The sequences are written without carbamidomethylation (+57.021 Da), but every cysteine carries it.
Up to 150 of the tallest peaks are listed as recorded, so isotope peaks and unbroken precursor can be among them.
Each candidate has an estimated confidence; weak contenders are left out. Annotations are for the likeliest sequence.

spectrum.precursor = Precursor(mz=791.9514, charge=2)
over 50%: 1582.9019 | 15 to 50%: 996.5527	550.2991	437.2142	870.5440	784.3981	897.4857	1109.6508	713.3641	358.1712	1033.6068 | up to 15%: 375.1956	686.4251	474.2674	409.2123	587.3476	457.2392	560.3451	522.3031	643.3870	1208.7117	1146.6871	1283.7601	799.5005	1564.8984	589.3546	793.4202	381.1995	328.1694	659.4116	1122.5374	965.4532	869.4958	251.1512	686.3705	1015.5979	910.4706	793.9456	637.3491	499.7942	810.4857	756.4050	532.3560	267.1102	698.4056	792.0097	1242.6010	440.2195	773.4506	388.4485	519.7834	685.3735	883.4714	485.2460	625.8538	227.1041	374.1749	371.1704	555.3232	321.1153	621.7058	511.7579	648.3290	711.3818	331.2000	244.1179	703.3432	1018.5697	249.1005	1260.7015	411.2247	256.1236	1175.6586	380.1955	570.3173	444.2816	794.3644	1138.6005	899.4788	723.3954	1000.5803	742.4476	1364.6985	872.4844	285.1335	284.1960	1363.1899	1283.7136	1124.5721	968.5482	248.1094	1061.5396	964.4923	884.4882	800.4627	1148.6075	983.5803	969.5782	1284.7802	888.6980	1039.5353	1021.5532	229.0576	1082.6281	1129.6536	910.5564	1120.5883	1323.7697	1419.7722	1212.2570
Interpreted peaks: 375.1956 = y3 | 474.2674 = y4 | 587.3476 = y5 | 899.4788 = b9 | 996.5527 = b10 | 1109.6508 = b11 | 555.3232 = b11++ | 1208.7117 = b12 | 358.1712 = y3-NH3 | 457.2392 = y4-NH3 | 570.3173 = y5-NH3 | 883.4714 = y8-NH3 | 1582.9019 = p | 284.1960 = internal-LVA
Interpretation: AAARLSLTDPLVAER - leaning, 75%; else something else - doubtful, 25%

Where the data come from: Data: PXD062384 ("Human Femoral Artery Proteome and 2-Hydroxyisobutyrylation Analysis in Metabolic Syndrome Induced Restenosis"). The sample material stems from Homo sapiens. Protein digestion was performed with trypsin. These spectra were measured on timsTOF Pro. Note that fragments of known charge are reported as if singly charged.